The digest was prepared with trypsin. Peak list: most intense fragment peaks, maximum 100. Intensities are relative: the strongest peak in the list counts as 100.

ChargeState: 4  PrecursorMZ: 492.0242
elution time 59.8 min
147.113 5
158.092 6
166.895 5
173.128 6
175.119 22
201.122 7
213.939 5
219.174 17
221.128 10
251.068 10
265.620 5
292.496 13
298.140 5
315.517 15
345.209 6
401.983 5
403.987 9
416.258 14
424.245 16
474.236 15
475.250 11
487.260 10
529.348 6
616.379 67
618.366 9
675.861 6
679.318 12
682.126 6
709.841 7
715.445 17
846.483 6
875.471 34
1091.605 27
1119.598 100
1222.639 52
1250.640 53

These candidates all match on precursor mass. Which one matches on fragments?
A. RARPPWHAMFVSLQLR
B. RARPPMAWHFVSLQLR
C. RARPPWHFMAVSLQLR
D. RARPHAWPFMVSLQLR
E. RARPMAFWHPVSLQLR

The answer is RARPHAWPFMVSLQLR, option D.

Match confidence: 0.99
Assignments: 158.092 y1-NH3+, 173.128 int. SL-CO, 175.119 y1+, 201.122 int. SL, 292.496 b7+++, 416.258 y3+, 529.348 y4+, 616.379 y5+, 618.366 b5+, 715.445 y6+, 846.483 y7+, 875.471 b7+, 1091.605 a9+, 1119.598 b9+, 1222.639 a10+, 1250.640 b10+